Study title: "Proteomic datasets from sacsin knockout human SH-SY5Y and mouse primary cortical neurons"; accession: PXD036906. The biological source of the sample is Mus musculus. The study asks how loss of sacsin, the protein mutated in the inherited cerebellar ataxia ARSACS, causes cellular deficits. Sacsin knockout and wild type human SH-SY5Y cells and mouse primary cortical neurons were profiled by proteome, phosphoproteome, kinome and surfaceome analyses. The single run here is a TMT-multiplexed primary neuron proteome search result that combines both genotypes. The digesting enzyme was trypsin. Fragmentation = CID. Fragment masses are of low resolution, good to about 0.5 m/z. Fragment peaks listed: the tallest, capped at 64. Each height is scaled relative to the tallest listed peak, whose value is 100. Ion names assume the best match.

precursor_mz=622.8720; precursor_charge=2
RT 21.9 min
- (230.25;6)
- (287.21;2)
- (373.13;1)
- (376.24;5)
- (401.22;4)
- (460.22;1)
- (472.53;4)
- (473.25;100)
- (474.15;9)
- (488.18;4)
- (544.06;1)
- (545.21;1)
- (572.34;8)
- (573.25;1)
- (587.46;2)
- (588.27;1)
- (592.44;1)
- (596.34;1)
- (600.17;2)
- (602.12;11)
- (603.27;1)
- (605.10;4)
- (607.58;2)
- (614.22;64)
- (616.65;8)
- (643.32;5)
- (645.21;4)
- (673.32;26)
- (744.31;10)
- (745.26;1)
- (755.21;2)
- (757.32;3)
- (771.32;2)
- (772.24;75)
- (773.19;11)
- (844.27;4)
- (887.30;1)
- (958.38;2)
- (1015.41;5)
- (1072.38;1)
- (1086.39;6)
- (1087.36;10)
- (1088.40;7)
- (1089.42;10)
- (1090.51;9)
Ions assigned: 376.24 y1, 473.25 y2, 572.34 y3, 643.32 y4, 757.32 y5, 958.38 y7, 401.22 b2, 488.18 b3, 602.12 b4, 673.32 b5, 772.24 b6, 755.21 b6-NH3, 373.13 a2, 460.22 a3, 645.21 a5, 744.31 a6, 614.22 parent-H2O 2+, 474.15 y2 M+1, 573.25 y3 M+1, 603.27 b4 M+1, 773.19 b6 M+1
ID: (tmt)-GNSNAVPK(tmt)
P(correct): 99%
Other contenders: nothing close
Modifications: a TMT 6/10/11-plex tag on the N-terminus and a TMT 6/10/11-plex tag on K8; Formula: C48[13C]8H95N13[15N]2O16; Calculated monoisotopic mass: 1243.7290 Da; Error: +0.3 ppm; Bond coverage: 7 of 7; Organism: Mus musculus